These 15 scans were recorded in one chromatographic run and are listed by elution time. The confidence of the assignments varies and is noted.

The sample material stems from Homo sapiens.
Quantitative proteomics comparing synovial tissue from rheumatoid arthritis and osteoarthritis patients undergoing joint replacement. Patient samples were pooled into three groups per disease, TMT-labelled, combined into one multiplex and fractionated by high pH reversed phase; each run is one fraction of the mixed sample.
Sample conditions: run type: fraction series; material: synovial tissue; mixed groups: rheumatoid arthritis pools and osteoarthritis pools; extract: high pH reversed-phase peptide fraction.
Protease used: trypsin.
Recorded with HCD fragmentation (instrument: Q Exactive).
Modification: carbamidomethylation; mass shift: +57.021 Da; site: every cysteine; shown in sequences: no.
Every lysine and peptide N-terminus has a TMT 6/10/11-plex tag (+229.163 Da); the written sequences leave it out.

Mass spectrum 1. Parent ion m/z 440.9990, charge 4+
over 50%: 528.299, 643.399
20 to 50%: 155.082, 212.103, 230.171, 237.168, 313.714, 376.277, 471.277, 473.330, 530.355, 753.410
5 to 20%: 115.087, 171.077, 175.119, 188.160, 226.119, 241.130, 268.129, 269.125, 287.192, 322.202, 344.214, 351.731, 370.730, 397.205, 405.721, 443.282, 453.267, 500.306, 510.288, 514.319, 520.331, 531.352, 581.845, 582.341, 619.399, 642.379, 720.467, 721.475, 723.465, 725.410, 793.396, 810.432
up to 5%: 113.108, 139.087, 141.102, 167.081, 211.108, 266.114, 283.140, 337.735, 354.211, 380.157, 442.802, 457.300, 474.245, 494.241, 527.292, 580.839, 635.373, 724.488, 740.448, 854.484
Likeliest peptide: GPSGPQGPGGPP[+15.9949]GPK 90%
Mass error: +2.6 ppm; Bonds covered: 10 of 14; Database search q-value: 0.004; From protein: Collagen alpha-1(I) chain (COL1A1, P02452); Position in protein: 416-430; Organism: Homo sapiens
Identified fragments: 376.28: y1 +K, 473.33: y2 +P, 237.17: y2^2+, 530.36: y3 +G, 643.40: y4 +P[+15.9949], 322.20: y4^2+, 740.45: y5 +P, 370.73: y5^2+, 287.19: b1 +G, 471.28: b3 +PS, 528.30: b4 +G, 753.41: b6 +PQ, 810.43: b7 +G, 453.27: b3-18, 510.29: b4-18, 443.28: a3, 500.31: a4, 725.41: a6, 155.08: int(GP), 171.08: int(P[+15.9949]G), 211.11: int(PP[+15.9949]), 212.10: int(GPG), 226.12: int(PQ), 268.13: int(GPP[+15.9949]), 269.13: int(GPGG), 283.14: int(GPQ), 230.17: whole tag

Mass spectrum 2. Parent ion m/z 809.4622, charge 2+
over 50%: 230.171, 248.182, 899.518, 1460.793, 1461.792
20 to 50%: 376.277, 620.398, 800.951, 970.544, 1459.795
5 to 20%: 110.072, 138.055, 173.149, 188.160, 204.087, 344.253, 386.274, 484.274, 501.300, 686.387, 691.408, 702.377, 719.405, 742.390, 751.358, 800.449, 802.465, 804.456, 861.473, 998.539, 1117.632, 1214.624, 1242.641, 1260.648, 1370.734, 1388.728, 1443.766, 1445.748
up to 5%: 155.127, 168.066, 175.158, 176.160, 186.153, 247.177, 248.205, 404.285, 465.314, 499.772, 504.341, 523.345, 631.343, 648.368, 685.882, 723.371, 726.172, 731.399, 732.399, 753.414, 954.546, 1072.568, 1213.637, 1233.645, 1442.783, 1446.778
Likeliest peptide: RDFAPP[+15.9949]GQQK 70% or none of these 30%
Identified fragments: 376.28: y1 +K, 504.34: y2 +Q, 802.47: y5 +P[+15.9949]GQ, 899.52: y6 +P, 970.54: y7 +A, 1117.63: y8 +F, 386.27: b1 +R, 501.30: b2 +D, 648.37: b3 +F, 719.41: b4 +A, 1242.64: b9, 484.27: b2-17, 631.34: b3-17, 702.38: b4-17, 691.41: a4, 800.45: precursor-18^2+, 800.95: precursor-17^2+, 230.17: whole tag

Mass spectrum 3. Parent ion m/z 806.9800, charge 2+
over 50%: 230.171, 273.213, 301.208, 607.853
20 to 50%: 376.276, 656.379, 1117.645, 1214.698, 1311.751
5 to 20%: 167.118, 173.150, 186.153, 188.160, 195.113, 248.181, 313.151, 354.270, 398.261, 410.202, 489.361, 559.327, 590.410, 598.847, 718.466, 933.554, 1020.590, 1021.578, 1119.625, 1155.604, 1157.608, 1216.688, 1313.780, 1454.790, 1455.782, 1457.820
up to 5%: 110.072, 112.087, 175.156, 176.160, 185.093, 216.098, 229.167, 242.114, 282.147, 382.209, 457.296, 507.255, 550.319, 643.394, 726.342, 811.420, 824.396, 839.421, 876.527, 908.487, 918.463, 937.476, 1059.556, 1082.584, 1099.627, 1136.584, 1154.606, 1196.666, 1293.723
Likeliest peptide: APPPSGASQTIK isolated at M+1 99%
Bonds covered: 9 of 11; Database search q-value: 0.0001; From protein: Proteoglycan 4 (PRG4, Q92954); Position in protein: 119-130; Organism: Homo sapiens
Identified fragments: 376.28: y1 +K, 489.36: y2 +I, 590.41: y3 +T, 718.47: y4 +Q, 933.55: y7 +GAS, 1020.59: y8 +S, 1117.65: y9 +P, 559.33: y9^2+, 1214.70: y10 +P, 607.85: y10^2+, 1311.75: y11 +P, 656.38: y11^2+, 301.21: b1 +A, 398.26: b2 +P, 1099.63: y9-18, 550.32: y9-18^2+, 598.85: y10-18^2+, 273.21: a1, 167.12: int(PP-28), 185.09: int(PS), 195.11: int(PP), 216.10: int(SQ), 242.11: int(PSG), 282.15: int(PPS), 313.15: int(PSGA), 410.20: int(PPSGA), 507.26: int(PPPSGA), 230.17: whole tag

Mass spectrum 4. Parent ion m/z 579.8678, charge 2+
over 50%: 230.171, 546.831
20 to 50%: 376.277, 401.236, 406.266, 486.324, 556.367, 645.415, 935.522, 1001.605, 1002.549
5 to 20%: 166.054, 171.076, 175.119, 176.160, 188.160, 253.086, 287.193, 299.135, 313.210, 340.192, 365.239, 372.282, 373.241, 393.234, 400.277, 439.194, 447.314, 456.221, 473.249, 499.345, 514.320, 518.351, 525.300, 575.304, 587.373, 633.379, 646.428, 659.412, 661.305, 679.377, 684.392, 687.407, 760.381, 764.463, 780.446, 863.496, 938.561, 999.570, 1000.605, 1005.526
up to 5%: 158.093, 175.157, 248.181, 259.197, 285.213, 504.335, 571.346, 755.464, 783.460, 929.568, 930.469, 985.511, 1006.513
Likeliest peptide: GNLP[+15.9949]GVK 50% or none of these 50%
Identified fragments: 376.28: y1 +K, 645.42: y4 +P[+15.9949]GV, 287.19: b1 +G, 401.24: b2 +N, 514.32: b3 +L, 684.39: b5 +P[+15.9949]G, 783.46: b6 +V, 259.20: a1, 373.24: a2, 486.32: a3, 755.46: a6, 230.17: whole tag

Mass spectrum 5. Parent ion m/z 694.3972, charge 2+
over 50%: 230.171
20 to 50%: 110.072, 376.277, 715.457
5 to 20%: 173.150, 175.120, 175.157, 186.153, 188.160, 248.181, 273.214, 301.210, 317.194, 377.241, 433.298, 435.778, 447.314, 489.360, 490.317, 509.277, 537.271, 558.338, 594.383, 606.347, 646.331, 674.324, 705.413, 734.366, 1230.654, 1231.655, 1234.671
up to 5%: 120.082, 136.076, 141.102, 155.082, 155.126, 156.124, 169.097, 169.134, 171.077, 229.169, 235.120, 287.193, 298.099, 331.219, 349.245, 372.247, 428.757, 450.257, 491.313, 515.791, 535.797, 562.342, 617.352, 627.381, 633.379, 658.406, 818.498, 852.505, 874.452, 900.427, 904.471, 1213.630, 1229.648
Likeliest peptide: TGFAVIHDAAR isolated at M+1 40% or none of these 60%
Identified fragments: 175.12: y1 +R, 317.19: y3 +AA, 331.22: b1 +T, 606.35: b4 +GFA, 705.41: b5 +V, 818.50: b6 +I, 535.80: b8^2+ +HD, 110.07: Imm-H, 120.08: Imm-F, 230.17: whole tag

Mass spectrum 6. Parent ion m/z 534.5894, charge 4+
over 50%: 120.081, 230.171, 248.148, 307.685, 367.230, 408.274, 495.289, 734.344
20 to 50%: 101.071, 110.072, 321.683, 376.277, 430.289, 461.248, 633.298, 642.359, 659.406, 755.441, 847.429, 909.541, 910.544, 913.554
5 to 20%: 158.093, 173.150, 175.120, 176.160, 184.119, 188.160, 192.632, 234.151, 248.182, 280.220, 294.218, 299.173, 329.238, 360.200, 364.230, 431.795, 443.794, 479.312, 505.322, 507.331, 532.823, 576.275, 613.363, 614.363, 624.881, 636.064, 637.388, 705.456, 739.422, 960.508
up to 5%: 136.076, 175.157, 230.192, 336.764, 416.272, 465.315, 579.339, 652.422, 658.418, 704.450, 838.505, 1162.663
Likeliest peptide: KIDAAISDKEK isolated at M+1 90%
Bonds covered: 8 of 10; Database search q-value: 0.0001; From protein: Stromelysin-1 (MMP3, P08254); Position in protein: 387-397; Organism: Homo sapiens
Identified fragments: 376.28: y1 +K, 505.32: y2 +E, 431.80: y3^2+ +K, 532.82: y5^2+ +SD, 624.88: y7^2+ +AI, 294.22: b1^2+ +K, 408.27: b3^2+ +ID, 443.79: b4^2+ +A, 479.31: b5^2+ +A, 230.17: whole tag

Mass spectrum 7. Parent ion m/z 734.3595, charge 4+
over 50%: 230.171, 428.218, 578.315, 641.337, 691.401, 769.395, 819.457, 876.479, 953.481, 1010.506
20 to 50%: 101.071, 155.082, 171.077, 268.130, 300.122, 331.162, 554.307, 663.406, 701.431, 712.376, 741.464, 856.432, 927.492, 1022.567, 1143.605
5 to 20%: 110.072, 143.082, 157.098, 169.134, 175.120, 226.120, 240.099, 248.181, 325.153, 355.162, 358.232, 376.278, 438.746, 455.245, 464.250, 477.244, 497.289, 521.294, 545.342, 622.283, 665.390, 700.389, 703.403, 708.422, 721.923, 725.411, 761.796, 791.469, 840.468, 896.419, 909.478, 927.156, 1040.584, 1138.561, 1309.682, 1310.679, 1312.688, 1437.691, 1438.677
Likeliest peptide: GFSGLQGPP[+15.9949]GPP[+15.9949]GSP[+15.9949]GEQGPSGASGPAGPR 60% or none of these 40%
Identified fragments: 175.12: y1 +R, 497.29: y5, 554.31: y6 +G, 641.34: y7 +S, 712.38: y8 +A, 769.40: y9 +G, 856.43: y10 +S, 953.48: y11 +P, 477.24: y11^2+, 1010.51: y12 +G, 1138.56: y13 +Q, 1437.69: y16 +P[+15.9949]GE, 896.42: y20^2+, 521.29: b3 +GFS, 578.32: b4 +G, 691.40: b5 +L, 819.46: b6 +Q, 876.48: b7 +G, 1143.61: b10 +PP[+15.9949]G, 663.41: a5, 143.08: int(P[+15.9949]G-28), 155.08: int(GP), 171.08: int(P[+15.9949]G), 226.12: int(GPA), 268.13: int(GPP[+15.9949]), 300.12: int(P[+15.9949]GE), 325.15: int(GPP[+15.9949]G), 355.16: int(PP[+15.9949]GS), 101.07: Imm-Q, 230.17: whole tag

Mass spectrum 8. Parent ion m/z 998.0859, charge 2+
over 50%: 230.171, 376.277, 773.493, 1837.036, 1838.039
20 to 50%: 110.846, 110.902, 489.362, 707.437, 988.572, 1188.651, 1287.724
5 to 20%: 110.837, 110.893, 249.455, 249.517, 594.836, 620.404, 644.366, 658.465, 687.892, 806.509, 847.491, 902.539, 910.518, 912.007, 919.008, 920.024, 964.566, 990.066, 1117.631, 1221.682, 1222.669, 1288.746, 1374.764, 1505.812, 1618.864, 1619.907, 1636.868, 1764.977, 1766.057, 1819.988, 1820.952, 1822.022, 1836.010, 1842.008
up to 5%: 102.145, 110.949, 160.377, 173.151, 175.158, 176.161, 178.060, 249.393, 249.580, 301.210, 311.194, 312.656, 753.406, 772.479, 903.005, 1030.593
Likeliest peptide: AKDEQSAVSMLK isolated at M+1 99%
Bonds covered: 11 of 11; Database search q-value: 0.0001; From protein: Spectrin beta chain, non-erythrocytic 1 (SPTBN1, Q01082); Position in protein: 1621-1632; Organism: Homo sapiens
Identified fragments: 376.28: y1 +K, 489.36: y2 +L, 620.40: y3 +M, 707.44: y4 +S, 806.51: y5 +V, 964.57: y7 +SA, 1221.68: y9 +EQ, 847.49: y11^2+ +KD, 301.21: b1 +A, 658.47: b2 +K, 773.49: b3 +D, 902.54: b4 +E, 1030.59: b5 +Q, 1117.63: b6 +S, 1188.65: b7 +A, 594.84: b7^2+, 1287.72: b8 +V, 644.37: b8^2+, 1374.76: b9 +S, 687.89: b9^2+, 1505.81: b10 +M, 753.41: b10^2+, 1618.86: b11 +L, 988.57: precursor-18^2+, 230.17: whole tag

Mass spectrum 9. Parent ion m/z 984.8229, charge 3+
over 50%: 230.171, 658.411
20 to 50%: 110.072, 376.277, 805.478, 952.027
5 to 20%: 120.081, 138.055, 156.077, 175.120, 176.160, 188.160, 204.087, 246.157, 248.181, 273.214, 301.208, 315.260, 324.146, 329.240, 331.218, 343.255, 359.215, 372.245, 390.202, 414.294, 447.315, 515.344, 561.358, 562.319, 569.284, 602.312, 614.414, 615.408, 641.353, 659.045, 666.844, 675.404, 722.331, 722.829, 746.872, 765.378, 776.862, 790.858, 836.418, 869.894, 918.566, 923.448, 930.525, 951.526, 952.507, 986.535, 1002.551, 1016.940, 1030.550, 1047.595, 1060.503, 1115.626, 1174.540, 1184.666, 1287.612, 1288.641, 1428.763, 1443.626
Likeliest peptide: EWGYASHNGPDHWHELFPNAK isolated at M+2 99%
Bonds covered: 17 of 20; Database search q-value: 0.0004; From protein: Carbonic anhydrase 3 (CA3, P07451); Position in protein: 4-24; Organism: Homo sapiens
Identified fragments: 376.28: y1 +K, 447.32: y2 +A, 561.36: y3 +N, 658.41: y4 +P, 805.48: y5 +F, 918.57: y6 +L, 1047.60: y7 +E, 1184.67: y8 +H, 359.22: b1 +E, 602.31: b3 +WG, 765.38: b4 +Y, 836.42: b5 +A, 923.45: b6 +S, 1060.50: b7 +H, 1174.54: b8 +N, 722.33: b11^2+ +GPD, 790.86: b12^2+ +H, 1016.94: b15^2+ +WHE, 1287.61: y20-18^2+, 331.22: a1, 390.20: int(ELF), 110.07: Imm-H, 120.08: Imm-F, 230.17: whole tag, 722.83: b11^2+ M+1

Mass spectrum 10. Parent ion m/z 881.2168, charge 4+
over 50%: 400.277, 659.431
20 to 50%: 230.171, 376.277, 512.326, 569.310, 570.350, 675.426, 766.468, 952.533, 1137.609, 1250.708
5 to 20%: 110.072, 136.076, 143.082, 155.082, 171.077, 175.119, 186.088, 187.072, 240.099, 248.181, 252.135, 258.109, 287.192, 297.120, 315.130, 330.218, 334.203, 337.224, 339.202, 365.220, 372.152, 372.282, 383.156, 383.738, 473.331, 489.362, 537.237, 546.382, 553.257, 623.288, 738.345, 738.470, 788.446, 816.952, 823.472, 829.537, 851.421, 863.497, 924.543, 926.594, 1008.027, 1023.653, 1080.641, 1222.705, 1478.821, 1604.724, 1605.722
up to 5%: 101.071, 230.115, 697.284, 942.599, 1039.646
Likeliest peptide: GIP[+15.9949]GPVGEQGLP[+15.9949]GSP[+15.9949]GPDGPP[+15.9949]GPMGPPGLP[+15.9949]GLK 50% or GIP[+15.9949]GPVGEQGLP[+15.9949]GSP[+15.9949]GPDGPPGPM[+15.9949]GPPGLP[+15.9949]GLK 10% or none of these 40%
The peaks do not settle the modification site.
Identified fragments under the best match: 376.28: y1 +K, 489.36: y2 +L, 546.38: y3 +G, 659.43: y4 +P[+15.9949], 330.22: y4^2+, 829.54: y6 +GL, 926.59: y7 +P, 1023.65: y8 +P, 512.33: y8^2+, 1478.82: y13, 788.45: y14^2+ +P, 816.95: y15^2+ +G, 1008.03: y19^2+, 287.19: b1 +G, 400.28: b2 +I, 570.35: b4 +P[+15.9949]G, 766.47: b6 +PV, 952.53: b8 +GE, 1137.61: b10 +QG, 1250.71: b11 +L, 372.28: a2, 738.47: a6, 924.54: a8, 1222.71: a11, 143.08: int(P[+15.9949]G-28), 155.08: int(GP), 171.08: int(P[+15.9949]G), 186.09: int(QG), 187.07: int(GE), 230.12: int(EQ-28), 240.10: int(EQ-18), 252.14: int(GPP), 258.11: int(EQ), 297.12: int(GEQ-18), 315.13: int(GEQ), 365.22: int(PPGL), 372.15: int(GEQG), 383.16: int(P[+15.9949]GPD), 101.07: Imm-Q, 230.17: whole tag

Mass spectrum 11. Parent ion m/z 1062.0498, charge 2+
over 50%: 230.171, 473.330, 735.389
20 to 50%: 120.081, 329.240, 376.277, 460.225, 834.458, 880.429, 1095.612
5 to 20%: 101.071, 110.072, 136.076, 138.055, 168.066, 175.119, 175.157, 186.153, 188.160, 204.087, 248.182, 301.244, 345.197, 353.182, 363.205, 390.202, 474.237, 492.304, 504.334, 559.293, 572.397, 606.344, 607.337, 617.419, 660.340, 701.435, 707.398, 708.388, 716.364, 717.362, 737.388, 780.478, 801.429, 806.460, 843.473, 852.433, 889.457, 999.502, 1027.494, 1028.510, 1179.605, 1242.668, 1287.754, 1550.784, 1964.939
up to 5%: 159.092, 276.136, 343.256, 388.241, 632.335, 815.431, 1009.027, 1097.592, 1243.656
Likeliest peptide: DDVTGYFPSMYLQK isolated at M+1 99%
Bonds covered: 11 of 13; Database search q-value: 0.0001
Identified fragments: 376.28: y1 +K, 504.33: y2 +Q, 617.42: y3 +L, 780.48: y4 +Y, 1095.61: y7 +PSM, 1242.67: y8 +F, 889.46: y13^2+, 345.20: b1 +D, 460.23: b2 +D, 559.29: b3 +V, 660.34: b4 +T, 717.36: b5 +G, 880.43: b6 +Y, 1027.49: b7 +F, 852.43: a6, 999.50: a7, 101.07: Imm-Q, 120.08: Imm-F, 136.08: Imm-Y, 230.17: whole tag

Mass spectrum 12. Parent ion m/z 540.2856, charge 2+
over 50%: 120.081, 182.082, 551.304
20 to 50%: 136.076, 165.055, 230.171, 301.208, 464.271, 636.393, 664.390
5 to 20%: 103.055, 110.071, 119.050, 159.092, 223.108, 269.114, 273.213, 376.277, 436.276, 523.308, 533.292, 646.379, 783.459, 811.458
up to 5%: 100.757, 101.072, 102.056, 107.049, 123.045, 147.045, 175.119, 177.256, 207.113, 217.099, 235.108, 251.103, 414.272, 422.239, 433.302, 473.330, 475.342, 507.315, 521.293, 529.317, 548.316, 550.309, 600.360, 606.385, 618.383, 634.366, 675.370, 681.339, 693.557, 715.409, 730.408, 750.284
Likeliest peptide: AYSLFSY 99%
Mass error: +2.6 ppm; Bonds covered: 6 of 6; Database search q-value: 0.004; From protein: Serum amyloid P-component (APCS, P02743); Position in protein: 65-71; Organism: Homo sapiens
Identified fragments: 182.08: y1 +Y, 269.11: y2 +S, 301.21: b1 +A, 464.27: b2 +Y, 551.30: b3 +S, 664.39: b4 +L, 811.46: b5 +F, 251.10: y2-18, 533.29: b3-18, 646.38: b4-18, 273.21: a1, 436.28: a2, 523.31: a3, 636.39: a4, 783.46: a5, 207.11: int(FS-28), 217.10: int(FS-18), 235.11: int(FS), 120.08: Imm-F, 136.08: Imm-Y, 230.17: whole tag

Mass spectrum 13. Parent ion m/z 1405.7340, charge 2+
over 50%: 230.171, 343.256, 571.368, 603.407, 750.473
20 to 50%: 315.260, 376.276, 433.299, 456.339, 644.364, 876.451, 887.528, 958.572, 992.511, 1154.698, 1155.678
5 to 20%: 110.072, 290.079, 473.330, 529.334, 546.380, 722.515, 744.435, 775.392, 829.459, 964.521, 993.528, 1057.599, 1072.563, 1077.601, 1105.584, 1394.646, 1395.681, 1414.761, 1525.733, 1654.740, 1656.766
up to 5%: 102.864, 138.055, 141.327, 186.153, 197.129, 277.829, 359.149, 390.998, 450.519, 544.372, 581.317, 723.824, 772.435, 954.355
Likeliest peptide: IIDGGSGYLCEMEPVAHFGLGK isolated at M+2 99%
Bonds covered: 16 of 21; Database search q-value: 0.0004; From protein: Cartilage acidic protein 1 (CRTAC1, Q9NQ79); Position in protein: 476-497; Organism: Homo sapiens
Identified fragments: 376.28: y1 +K, 433.30: y2 +G, 546.38: y3 +L, 603.41: y4 +G, 750.47: y5 +F, 887.53: y6 +H, 958.57: y7 +A, 1154.70: y9 +PV, 1414.76: y11 +ME, 343.26: b1 +I, 456.34: b2 +I, 571.37: b3 +D, 772.44: b6 +GGS, 829.46: b7 +G, 992.51: b8 +Y, 1525.73: b12, 1654.74: b13 +E, 315.26: a1, 197.13: int(PV), 290.08: int(CE), 110.07: Imm-H, 230.17: whole tag

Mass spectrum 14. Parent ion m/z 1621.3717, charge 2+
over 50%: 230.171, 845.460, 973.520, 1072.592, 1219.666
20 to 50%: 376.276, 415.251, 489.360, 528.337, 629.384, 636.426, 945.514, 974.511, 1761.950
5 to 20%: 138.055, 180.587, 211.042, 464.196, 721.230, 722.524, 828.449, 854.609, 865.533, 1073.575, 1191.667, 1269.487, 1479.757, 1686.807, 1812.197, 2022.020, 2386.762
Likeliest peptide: GQLTTDQVFPYPSVLNEEQTQFLK isolated at M+1 99%
Bonds covered: 12 of 23; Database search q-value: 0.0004; From protein: Very long-chain specific acyl-CoA dehydrogenase, mitochondrial (ACADVL, P49748); Position in protein: 80-103; Organism: Homo sapiens
Identified fragments: 376.28: y1 +K, 489.36: y2 +L, 636.43: y3 +F, 865.53: y5 +TQ, 1761.95: y13, 415.25: b2 +GQ, 528.34: b3 +L, 629.38: b4 +T, 845.46: b6 +TD, 973.52: b7 +Q, 1072.59: b8 +V, 1219.67: b9 +F, 1479.76: b11 +PY, 1191.67: a9, 230.17: whole tag

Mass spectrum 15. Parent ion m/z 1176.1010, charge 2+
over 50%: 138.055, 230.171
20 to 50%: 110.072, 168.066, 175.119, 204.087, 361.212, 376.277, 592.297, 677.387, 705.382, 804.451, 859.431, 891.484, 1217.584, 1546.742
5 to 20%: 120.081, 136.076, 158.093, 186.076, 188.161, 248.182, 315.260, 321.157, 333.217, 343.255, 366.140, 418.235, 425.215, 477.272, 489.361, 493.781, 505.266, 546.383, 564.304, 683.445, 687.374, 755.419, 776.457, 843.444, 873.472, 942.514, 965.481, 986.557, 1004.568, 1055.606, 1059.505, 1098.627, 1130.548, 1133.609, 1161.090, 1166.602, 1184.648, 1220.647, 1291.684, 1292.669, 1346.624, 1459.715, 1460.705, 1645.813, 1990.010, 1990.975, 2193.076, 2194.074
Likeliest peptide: MGSSLVSIESAAESSFLSYR isolated at M+1 99%
Bonds covered: 14 of 19; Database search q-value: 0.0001; From protein: Macrophage mannose receptor 1 (MRC1, P22897); Position in protein: 1266-1285; Organism: Homo sapiens
Identified fragments: 175.12: y1 +R, 425.22: y3 +SY, 859.43: y7, 1059.51: y9 +AE, 1130.55: y10 +A, 1217.58: y11 +S, 1346.62: y12 +E, 1459.72: y13 +I, 1546.74: y14 +S, 1645.81: y15 +V, 361.21: b1 +M, 418.24: b2 +G, 505.27: b3 +S, 592.30: b4 +S, 705.38: b5 +L, 804.45: b6 +V, 891.48: b7 +S, 1004.57: b8 +I, 1133.61: b9 +E, 1220.65: b10 +S, 1291.68: b11 +A, 158.09: y1-17, 321.16: y2-17, 687.37: b5-18, 873.47: b7-18, 986.56: b8-18, 333.22: a1, 477.27: a3, 564.30: a4, 677.39: a5, 776.46: a6, 1166.60: precursor-18^2+, 120.08: Imm-F, 136.08: Imm-Y, 230.17: whole tag